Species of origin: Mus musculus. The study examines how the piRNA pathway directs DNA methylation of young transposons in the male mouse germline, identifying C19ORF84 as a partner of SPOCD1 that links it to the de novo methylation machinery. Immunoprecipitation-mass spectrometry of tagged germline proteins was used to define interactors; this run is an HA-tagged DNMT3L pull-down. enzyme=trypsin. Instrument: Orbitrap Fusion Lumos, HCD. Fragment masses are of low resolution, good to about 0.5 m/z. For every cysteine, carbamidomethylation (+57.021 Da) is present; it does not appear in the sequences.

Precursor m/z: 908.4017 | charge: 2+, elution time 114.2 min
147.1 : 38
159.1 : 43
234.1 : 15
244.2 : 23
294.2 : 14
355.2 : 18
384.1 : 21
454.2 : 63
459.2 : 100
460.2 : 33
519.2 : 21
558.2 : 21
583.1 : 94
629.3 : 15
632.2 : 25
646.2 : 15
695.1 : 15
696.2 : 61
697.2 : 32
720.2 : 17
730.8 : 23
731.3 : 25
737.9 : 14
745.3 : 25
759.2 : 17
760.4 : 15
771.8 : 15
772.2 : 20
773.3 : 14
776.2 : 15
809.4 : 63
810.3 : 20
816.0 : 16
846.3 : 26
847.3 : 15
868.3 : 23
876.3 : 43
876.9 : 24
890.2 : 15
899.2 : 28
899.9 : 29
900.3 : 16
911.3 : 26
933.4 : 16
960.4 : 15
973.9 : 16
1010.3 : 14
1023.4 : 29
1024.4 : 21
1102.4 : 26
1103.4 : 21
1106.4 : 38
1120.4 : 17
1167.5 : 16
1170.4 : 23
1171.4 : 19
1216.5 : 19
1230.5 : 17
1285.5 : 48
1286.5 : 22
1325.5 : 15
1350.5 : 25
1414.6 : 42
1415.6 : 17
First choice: WSQEDM[Oxidation]LTLLECM[Oxidation]K
Conf.: 99%
Other possibilities: none in contention
Modifications: oxidation on M6 and oxidation on M13
Molecular formula: C76H122N18O27S3
Error: -0.0 ppm
Intensity explained: 44%
Cleavages seen: 11 of 13
Protein match: Nucleolar transcription factor 1 (Ubtf, P25976)
Location: 22-35
Neutral mass: 1814.789 Da
Stretches of unproven order: W1-S2, L7-T8
Peak identities:
y1	147.1
y2	294.2
b3-H2O	384.1
y3	454.2
y4	583.1
b5-NH3	629.3
b5	646.2
y5	696.2
y5 isotope	697.2
y12 2+	771.8
b6-NH3	776.2
y6	809.4
y6 isotope	810.3
y8	1023.4
y8 isotope	1024.4
b9-H2O	1102.4
b9	1120.4
y9	1170.4
y9 isotope	1171.4
b10-NH3	1216.5
y10	1285.5
y10 isotope	1286.5
y11	1414.6
y11 isotope	1415.6